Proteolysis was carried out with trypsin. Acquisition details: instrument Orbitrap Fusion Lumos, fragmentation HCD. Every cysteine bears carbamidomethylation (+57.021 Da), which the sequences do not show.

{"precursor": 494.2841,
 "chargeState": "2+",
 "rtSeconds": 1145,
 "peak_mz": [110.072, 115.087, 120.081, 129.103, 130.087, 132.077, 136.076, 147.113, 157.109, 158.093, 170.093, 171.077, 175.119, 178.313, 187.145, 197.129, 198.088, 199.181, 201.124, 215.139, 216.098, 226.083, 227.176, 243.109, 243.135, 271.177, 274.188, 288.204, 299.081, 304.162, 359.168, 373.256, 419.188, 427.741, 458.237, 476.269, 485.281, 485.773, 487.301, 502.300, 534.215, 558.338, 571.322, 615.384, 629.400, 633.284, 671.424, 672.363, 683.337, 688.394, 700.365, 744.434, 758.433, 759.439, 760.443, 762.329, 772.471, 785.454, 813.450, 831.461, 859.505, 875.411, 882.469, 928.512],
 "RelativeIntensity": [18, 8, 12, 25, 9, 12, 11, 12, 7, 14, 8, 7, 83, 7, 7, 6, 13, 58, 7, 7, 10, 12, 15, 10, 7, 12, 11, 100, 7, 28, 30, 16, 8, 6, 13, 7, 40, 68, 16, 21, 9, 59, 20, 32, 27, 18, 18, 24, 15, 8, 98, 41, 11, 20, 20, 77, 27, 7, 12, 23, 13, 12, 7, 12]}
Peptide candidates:
#1 RSDVLEIR	99%
Bonds covered: 7 of 7; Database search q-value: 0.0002
Fragment annotation: y1-H2O+ (157.109); y1-NH3+ (158.093); y1+ (175.119); internal LE-CO (215.139); internal LE (243.135); y2-NH3+ (271.177); y2+ (288.204); b3+ (359.168); b4+ (458.237); parent-H2O++ (485.281); parent-NH3++ (485.773); b5+ (571.322); y5+ (629.400); b6-NH3+ (683.337); b6+ (700.365); y6+ (744.434); a7+ (785.454); b7+ (813.450); y7+ (831.461)